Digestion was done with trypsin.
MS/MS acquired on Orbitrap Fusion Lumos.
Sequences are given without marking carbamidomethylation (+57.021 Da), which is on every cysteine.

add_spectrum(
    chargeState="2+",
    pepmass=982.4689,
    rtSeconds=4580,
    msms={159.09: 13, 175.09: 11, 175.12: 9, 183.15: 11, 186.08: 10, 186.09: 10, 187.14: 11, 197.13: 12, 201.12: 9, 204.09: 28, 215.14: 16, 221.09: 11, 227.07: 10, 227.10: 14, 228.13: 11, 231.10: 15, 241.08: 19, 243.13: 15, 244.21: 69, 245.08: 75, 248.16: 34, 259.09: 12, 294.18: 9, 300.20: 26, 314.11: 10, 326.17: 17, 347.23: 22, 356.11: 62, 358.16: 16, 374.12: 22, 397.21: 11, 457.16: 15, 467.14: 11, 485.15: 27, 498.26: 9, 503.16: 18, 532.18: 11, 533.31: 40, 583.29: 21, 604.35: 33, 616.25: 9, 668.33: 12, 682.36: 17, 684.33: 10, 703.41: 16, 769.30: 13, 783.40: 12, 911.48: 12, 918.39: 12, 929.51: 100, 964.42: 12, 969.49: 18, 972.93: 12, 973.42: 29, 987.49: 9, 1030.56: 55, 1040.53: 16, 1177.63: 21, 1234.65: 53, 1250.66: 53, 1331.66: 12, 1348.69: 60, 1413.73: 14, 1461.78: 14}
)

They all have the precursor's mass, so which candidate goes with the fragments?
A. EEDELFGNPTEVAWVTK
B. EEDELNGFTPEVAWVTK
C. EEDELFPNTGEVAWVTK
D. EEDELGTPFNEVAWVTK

EEDELNGFTPEVAWVTK (B).

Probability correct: 99%
Fragment annotation:
159.09 → immonium W
201.12 → internal-VT
215.14 → internal-EL-CO
227.07 → internal-ED-H2O
227.10 → internal-PE
228.13 → internal-LN
231.10 → a2
241.08 → b2-H2O
243.13 → internal-EL
245.08 → internal-ED
248.16 → y2
259.09 → b2
326.17 → internal-PEV
347.23 → y3
356.11 → b3-H2O
358.16 → internal-DEL
374.12 → b3
397.21 → internal-PEVA
485.15 → b4-H2O
503.16 → b4
533.31 → y4
583.29 → internal-PEVAW
604.35 → y5
616.25 → b5
682.36 → internal-PEVAWV
703.41 → y6
769.30 → b7-H2O
929.51 → y8
1030.56 → y9
1177.63 → y10
1234.65 → y11
1331.66 → y12-NH3
1348.69 → y12
1461.78 → y13